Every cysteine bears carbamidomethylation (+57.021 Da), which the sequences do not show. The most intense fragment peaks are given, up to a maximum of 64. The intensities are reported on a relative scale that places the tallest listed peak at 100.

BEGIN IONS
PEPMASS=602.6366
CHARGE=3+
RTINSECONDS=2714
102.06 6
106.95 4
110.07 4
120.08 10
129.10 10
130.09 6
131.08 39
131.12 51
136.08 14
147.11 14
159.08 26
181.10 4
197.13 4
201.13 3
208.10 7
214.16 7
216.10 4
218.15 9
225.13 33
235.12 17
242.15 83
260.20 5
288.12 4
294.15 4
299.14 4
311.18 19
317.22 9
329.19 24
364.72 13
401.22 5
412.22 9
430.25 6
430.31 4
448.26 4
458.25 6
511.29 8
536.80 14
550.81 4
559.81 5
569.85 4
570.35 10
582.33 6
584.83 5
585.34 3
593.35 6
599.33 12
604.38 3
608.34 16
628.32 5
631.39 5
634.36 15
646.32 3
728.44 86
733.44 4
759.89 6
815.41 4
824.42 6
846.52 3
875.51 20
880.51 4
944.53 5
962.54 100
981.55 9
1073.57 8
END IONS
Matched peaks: y1 at 147.11, y2 at 260.20, y5 at 634.36, y6 at 733.44, y7 at 880.51, y8 at 981.55, y9++ at 559.81, y10++ at 608.34, y13++ at 759.89, y14++ at 824.42, b2 at 159.08, b3 at 288.12, y1-H2O at 129.10, y1-NH3 at 130.09, y9-H2O++ at 550.81, y10-H2O++ at 599.33, y14-H2O++ at 815.41, a2 at 131.08, internal-VPN at 311.18, internal-FVPN at 458.25, E immonium at 102.06, H immonium at 110.07, F immonium at 120.08, Y immonium at 136.08
Hits: {"SAETSDPHTFVPNYLK": 0.99}
Theoretical neutral mass: 1804.8632 Da
Cleavages seen: 10 of 15
From protein: tRNA (Adenosine(37)-N6)-threonylcarbamoyltransferase complex dimerization subunit type 1 TsaB (tsaB, A0A2R7ZWK3)
Protein positions: 201-216
Species: Carnobacterium divergens
Precursor neutral mass: 1804.888 Da
Further peaks fit a co-eluting peptide: LQSFPSNIVAK (2+, m/z 602.35): y2 at 218.15, b2 at 242.15, y3 at 317.22, b3 at 329.19, y4 at 430.31, y6 at 631.39, y7 at 728.44, y8 at 875.51, y9 at 962.54

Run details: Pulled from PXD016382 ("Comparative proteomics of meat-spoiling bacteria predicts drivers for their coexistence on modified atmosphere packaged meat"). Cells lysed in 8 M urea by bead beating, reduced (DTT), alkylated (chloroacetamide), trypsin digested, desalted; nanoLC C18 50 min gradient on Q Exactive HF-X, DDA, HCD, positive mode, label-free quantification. The sample: material: bacterial cells; medium: meat simulation medium; time: exponential growth phase. Digestion protease: trypsin. Instrument: Q Exactive HF-X (fragmentation by HCD).